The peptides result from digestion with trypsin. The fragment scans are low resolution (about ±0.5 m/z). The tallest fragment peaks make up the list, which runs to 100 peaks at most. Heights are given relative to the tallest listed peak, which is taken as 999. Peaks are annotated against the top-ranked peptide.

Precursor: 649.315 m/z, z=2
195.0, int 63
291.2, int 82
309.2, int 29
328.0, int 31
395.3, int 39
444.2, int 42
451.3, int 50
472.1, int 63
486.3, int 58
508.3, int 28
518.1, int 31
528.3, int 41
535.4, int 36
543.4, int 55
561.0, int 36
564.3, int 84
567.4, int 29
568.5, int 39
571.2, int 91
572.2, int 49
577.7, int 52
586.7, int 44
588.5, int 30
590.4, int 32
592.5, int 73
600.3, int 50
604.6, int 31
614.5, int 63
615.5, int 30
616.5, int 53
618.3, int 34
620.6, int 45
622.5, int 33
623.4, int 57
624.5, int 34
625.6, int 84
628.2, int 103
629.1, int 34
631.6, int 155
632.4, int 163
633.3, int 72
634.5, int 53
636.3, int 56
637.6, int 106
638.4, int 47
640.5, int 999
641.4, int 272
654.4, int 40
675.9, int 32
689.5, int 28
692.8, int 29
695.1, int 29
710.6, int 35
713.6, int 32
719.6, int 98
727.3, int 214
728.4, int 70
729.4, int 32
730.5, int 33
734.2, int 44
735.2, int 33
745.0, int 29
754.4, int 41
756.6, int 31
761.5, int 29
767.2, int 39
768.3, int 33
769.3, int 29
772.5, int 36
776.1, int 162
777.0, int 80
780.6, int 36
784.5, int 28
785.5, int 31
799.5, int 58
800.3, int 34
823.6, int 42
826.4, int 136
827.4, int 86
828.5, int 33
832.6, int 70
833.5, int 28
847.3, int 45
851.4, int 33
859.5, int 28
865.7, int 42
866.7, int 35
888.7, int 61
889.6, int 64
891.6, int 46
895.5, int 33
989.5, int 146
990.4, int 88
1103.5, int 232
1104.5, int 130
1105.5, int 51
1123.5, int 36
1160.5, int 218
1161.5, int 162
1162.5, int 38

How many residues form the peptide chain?
10 amino acid residues.

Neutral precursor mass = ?
1296.615 Da, which is the difference m/z − 1.00728 multiplied by 2.

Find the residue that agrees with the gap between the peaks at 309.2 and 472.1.
The gap amounts to 162.9; the matching residue is tyrosine (Y) at residue mass 163.1.

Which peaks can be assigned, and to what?
451.3 y3; 564.3 y4; 727.3 y5; 826.4 y6; 989.5 y7; 1103.5 y8; 1160.5 y9; 195.0 b2; 309.2 b3; 472.1 b4; 571.2 b5; 734.2 b6; 847.3 b7; 1123.5 b9; 291.2 b3-H2O; 444.2 a4; 640.5 parent-H2O++; 728.4 y5 isotope; 827.4 y6 isotope; 990.4 y7 isotope; 1104.5 y8 isotope; 1161.5 y9 isotope

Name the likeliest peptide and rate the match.
HGNYVYLFER - 0.90

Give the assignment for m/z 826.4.
What appears at m/z 826.4 is y6, namely the last 6 residues (VYLFER), charge 1+.